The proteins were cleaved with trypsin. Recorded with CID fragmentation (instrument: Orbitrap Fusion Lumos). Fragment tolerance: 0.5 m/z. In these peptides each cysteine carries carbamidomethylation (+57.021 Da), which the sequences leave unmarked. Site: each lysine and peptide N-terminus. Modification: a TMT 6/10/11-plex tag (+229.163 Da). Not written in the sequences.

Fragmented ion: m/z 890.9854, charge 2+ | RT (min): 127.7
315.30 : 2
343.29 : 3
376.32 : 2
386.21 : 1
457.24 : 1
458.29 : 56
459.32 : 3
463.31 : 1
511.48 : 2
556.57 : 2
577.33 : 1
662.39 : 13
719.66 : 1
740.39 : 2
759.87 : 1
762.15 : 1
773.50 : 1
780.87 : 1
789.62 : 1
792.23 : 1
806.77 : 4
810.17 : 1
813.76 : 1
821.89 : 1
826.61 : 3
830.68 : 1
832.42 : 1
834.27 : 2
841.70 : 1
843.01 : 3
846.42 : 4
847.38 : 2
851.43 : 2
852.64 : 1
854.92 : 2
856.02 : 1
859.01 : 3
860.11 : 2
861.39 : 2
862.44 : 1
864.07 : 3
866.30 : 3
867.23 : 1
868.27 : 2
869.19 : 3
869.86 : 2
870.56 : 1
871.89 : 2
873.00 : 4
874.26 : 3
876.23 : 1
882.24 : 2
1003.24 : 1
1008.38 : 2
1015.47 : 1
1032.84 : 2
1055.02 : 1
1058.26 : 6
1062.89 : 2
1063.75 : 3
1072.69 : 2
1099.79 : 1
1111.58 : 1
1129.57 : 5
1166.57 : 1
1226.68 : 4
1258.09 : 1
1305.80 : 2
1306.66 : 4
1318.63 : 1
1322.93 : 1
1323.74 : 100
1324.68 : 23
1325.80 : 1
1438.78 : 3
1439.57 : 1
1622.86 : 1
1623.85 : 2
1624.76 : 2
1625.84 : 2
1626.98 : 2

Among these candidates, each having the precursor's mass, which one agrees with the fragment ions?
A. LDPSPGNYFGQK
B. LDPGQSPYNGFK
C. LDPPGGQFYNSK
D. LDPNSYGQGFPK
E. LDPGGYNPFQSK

LDPPGGQFYNSK, choice C.

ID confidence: 0.99
Annotation:
ion	m/z
y7+	1072.69
y8+	1129.57
y9+	1226.68
y10+	1323.74
y10++	662.39
y11+	1438.78
b1+	343.29
b2+	458.29
y10-NH3+	1306.66
precursor-H2O++	882.24
b2+ isotope	459.32
y10+ isotope	1324.68